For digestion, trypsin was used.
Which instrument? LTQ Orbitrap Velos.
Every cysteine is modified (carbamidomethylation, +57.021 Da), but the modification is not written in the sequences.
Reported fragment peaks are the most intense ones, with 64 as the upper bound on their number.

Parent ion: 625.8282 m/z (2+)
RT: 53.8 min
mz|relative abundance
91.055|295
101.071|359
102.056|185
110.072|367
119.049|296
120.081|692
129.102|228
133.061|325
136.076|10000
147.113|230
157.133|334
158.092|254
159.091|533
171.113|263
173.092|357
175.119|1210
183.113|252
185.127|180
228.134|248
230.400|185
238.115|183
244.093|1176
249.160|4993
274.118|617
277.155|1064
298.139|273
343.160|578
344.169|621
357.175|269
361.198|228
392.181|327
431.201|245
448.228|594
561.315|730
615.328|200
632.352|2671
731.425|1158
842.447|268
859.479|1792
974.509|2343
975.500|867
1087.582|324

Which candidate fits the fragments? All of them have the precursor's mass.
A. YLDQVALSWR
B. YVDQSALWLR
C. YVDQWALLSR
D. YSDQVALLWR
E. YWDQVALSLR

Option A: YLDQVALSWR.

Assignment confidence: confident
Interpreted peaks: y1 = 175.119 | y2 = 361.198 | y3 = 448.228 | y4 = 561.315 | y5 = 632.352 | y6 = 731.425 | y7 = 859.479 | y8 = 974.509 | y9 = 1087.582 | b2 = 277.155 | b3 = 392.181 | y1-NH3 = 158.092 | y2-NH3 = 344.169 | y3-NH3 = 431.201 | y5-NH3 = 615.328 | y7-NH3 = 842.447 | a2 = 249.160 | int(AL-CO) = 157.133 | int(VA) = 171.113 | int(AL) = 185.127 | int(QV) = 228.134 | int(DQ) = 244.093 | int(SW) = 274.118 | int(DQV) = 343.160 | int(LDQ) = 357.175 | imm. Q = 101.071 | imm. Y = 136.076 | imm. W = 159.091